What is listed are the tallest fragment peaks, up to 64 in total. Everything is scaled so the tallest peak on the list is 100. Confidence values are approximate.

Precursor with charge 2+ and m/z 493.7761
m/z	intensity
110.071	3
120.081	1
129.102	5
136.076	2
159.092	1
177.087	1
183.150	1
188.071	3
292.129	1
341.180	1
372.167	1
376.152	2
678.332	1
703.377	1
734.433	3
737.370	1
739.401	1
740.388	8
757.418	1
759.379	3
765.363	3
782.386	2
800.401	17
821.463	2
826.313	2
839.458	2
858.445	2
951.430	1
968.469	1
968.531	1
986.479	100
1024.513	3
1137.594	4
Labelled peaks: 759.38 y7; 858.45 y8 +V; 734.43 b7; 821.46 b8 +S; 372.17 y3-H2O; 110.07 imm(H); 120.08 imm(F)
Top candidate: KVINAAHSF
Conf.: high, 90%
Modified residues: none | Elemental formula: C45H71N13O12 | Calculated monoisotopic mass: 985.5345 Da | Intensity explained: 8% | Protein: GMP synthase [glutamine-hydrolyzing] (GMPS, P49915) | Position in protein: 295-303 | Organism: Homo sapiens

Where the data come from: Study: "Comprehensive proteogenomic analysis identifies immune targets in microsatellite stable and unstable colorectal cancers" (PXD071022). The sample was prepared from Homo sapiens. Experimental condition: material: primary tumor tissue (colon); clinical group: colorectal adenocarcinoma; extract: HLA class I peptides (W6/32 immunoprecipitation). Note that the peptides were measured with no protease digestion. Instrument | Orbitrap Ascend.